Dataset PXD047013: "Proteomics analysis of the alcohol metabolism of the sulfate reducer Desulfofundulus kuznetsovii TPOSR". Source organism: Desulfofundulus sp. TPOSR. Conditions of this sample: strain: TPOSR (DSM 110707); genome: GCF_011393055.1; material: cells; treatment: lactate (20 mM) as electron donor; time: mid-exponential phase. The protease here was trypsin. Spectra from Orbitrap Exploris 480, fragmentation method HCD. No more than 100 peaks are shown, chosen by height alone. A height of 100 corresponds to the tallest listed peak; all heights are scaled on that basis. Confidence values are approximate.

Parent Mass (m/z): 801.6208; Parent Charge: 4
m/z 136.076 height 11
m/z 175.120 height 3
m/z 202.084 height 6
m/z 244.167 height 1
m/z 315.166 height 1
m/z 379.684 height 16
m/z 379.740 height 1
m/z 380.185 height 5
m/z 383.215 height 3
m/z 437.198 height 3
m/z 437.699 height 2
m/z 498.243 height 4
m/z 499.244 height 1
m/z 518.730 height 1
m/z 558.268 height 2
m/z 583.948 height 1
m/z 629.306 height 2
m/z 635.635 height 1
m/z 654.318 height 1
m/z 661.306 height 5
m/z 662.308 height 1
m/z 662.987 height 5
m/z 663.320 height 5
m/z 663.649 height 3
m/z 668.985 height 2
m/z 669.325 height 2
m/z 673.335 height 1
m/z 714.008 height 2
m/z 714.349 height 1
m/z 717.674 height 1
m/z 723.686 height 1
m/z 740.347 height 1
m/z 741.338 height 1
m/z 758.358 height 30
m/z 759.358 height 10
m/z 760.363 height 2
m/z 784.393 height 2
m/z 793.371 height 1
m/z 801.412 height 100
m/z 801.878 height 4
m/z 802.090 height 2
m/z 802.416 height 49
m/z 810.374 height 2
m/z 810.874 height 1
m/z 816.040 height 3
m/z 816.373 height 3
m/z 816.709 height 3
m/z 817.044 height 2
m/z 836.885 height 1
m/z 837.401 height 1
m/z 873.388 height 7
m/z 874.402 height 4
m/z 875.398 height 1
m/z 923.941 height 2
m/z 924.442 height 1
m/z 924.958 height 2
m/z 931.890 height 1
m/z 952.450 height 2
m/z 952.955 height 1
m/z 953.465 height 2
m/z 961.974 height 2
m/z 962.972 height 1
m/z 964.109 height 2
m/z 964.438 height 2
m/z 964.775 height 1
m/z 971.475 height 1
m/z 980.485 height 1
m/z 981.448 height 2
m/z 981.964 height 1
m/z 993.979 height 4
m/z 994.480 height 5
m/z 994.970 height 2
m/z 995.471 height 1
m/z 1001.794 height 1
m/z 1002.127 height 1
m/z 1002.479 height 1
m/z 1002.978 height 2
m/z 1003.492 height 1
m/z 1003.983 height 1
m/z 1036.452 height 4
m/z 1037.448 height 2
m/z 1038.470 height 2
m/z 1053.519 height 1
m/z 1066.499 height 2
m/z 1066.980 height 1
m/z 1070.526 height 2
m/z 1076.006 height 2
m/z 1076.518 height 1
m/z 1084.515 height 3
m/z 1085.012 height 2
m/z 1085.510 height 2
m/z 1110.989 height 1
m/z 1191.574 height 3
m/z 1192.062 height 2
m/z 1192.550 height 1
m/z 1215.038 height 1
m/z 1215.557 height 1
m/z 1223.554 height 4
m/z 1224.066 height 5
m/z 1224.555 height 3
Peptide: SNLGLTHHM[+15.9949]FGRDHAGVGTYYDPYDAHR, probability 0.99
Mods: oxidation on M9
Elemental formula: C140H199N43O43S
Calculated monoisotopic mass: 3202.4428 Da
Backbone bonds with an ion: 14 of 27
Residues the ladder does not order: S1-N2, G4-H14, A15-G16, A26-H27
Fragment ions:
* 758.358 = y6
* 379.684 = y6^2
* 136.076 = imm Y
* 759.358 = y6+i
* 873.388 = y7
* 202.084 = b2
* 1224.066 = b22^2+i
* 994.480 = b19-18^2+i
* 380.185 = y6^2+i
* 661.306 = y5
* 498.243 = y4
* 993.979 = b19-18^2
* 874.402 = b16^2
* 1223.554 = b22^2
* 1036.452 = y8
* 383.215 = y3
* 816.709 = b22^3+2i
* 437.198 = y7^2
* 816.373 = b22^3+i
* 816.040 = b22^3
* 175.120 = y1
* 1084.515 = b20^2
* 1076.006 = b20-17^2
* 810.374 = b14^2
* 668.985 = b19^3
* 1037.448 = y8+i
* 437.699 = y7^2+i
* 1085.012 = b20^2+i
* 669.325 = b19^3+i
* 1085.510 = b20^2+2i
* 923.941 = b17^2
* 760.363 = y6+2i
* 817.044 = b22^3+3i
* 952.450 = b18^2
* 1002.978 = b19^2
* 836.885 = b15-18^2
* 924.442 = b17^2+i
* 662.308 = y5+i
* 499.244 = y4+i
* 518.730 = y8^2
* 810.874 = b14^2+i
* 740.347 = y6-18
* 741.338 = y6-17
* 952.955 = b18^2+i
* 1215.038 = b22-17^2
* 315.166 = b3